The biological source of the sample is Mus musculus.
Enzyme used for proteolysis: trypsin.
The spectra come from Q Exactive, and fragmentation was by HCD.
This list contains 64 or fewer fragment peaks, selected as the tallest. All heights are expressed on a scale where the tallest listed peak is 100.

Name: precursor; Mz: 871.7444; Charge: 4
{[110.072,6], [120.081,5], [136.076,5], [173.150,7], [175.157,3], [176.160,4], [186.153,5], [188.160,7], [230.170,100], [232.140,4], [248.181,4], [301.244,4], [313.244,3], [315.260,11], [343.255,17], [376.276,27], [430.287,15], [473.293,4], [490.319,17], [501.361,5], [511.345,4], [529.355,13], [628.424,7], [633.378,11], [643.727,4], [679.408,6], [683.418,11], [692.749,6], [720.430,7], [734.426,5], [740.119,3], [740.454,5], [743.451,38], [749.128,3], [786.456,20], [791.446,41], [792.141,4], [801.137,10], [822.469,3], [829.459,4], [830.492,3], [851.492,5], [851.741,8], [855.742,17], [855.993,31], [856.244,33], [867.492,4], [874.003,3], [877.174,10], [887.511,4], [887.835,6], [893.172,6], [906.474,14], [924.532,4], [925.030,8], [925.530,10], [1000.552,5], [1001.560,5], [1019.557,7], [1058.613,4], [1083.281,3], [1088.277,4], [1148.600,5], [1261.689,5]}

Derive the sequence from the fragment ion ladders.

In neutral form, the 4+ precursor at m/z 871.7444 has a mass of 3482.948 Da.

y series, read from the C-terminus, starting from water plus a proton (19.018):
y1 376.276: +357.258 = K(+229.16)
y2 490.319: +114.043 = N
y3 633.378: +143.059 = E(+14.02)
y4 734.426: +101.048 = T
y5 791.446: +57.020 = G
y6 906.474: +115.028 = D
y7 1019.557: +113.083 = L/I
y8 1148.600: +129.043 = E
y9 1261.689: +113.089 = L/I
Gap from the last y ion to MH+: 2222.27 = residues not identified by this step

From the N-terminus, the b series, with one proton (1.007) as its origin:
b1 343.255: +342.248 = L/I with the terminal +229.16
b2 430.287: +87.032 = S
b3 529.355: +99.068 = V
b4 628.424: +99.069 = V
b5 743.451: +115.027 = D
b7 1000.552: +257.101 = perhaps A + W, or C(+57.02) + P, or E + Q (order unknown)

Across the two ladders, b 1000.552 to the complement of y 1261.689: 1222.72 = residues not identified by this step

Putting the steps together: (tmt)-LSVVD<257.101><1222.72>LELDGTE(me)NK(tmt). This is not a full sequence. L is written for L/I.

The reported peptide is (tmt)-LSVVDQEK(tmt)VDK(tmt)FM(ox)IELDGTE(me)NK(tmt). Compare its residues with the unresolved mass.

257.101 Da is QE, whose residues add up to 257.101.
1222.72 Da is K(tmt)VDK(tmt)FM(ox), whose residues add up to 1222.715.
Whole peptide: calculated 3482.935 Da, measured 3482.948.

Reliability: 90%
Identified fragments: imm. F 120.081, whole tag 230.170, a1 315.260, b1 343.255, y1 376.276, b2 430.287, y2-17 473.293, y2 490.319, a3 501.361, b3-18 511.345, b3 529.355, b4 628.424, y3 633.378, b11^3+ 643.727, b8^2+ 679.408, b12^3+ 692.749, b9-17^2+ 720.430, y4 734.426, b5 743.451, b10^2+ 786.456, y5 791.446, b15^3+ 822.469, prec-64^4+ 855.742, prec-64^4+ iso1 855.993, prec-64^4+ iso2 856.244, prec-17^4+ 867.492, y6 906.474, b7 1000.552, b7 iso1 1001.560, y7 1019.557, y8 1148.600, y9 1261.689